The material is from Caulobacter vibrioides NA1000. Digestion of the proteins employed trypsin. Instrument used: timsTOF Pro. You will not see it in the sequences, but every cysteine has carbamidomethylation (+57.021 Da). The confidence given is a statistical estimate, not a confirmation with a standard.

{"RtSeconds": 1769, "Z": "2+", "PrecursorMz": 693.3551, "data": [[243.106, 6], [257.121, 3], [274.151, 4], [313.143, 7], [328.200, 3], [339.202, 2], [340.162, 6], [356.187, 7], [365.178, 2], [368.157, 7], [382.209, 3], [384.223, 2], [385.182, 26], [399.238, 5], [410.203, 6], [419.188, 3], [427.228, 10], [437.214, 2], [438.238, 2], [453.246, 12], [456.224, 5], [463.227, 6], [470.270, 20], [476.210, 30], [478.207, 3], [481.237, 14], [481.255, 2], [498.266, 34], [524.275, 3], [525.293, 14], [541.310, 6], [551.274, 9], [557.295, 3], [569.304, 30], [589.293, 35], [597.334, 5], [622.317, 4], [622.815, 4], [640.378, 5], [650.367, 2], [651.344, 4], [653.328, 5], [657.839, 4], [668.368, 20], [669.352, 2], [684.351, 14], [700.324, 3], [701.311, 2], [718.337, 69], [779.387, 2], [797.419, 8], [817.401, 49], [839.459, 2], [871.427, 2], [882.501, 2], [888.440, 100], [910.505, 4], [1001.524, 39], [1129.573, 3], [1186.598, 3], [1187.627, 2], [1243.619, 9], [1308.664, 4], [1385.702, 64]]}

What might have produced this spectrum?
AAGGQIAVEIGEDR
Certainty: confident, 99%

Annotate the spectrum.
- y(8), 888.440
- y(6), 718.337
- p, 1385.702
- y(7), 817.401
- y(9), 1001.524
- y(5), 589.293
- b(6), 498.266
- b(7), 569.304
- y(4), 476.210
- b(5), 385.182
- a(6), 470.270
- b(8), 668.368
- b(6)-NH3, 481.237
- p-H2O++, 684.351
- y(12), 1243.619
- b(9), 797.419
- b(5)-NH3, 368.157
- int. GGQ, 243.106
- a(7), 541.310
- a(8), 640.378
- y(12)++ iso1, 622.815
- b(10), 910.505
- y(12)++, 622.317
- b(8)-NH3, 651.344
- y(13)++, 657.839
- y(3), 419.188
- y(6)-H2O, 700.324
- y(11), 1186.598
- y(10), 1129.573
- b(4), 257.121
- y(8)-NH3, 871.427
- y(6)-NH3, 701.311
- b(8)-H2O, 650.367
- a(10), 882.501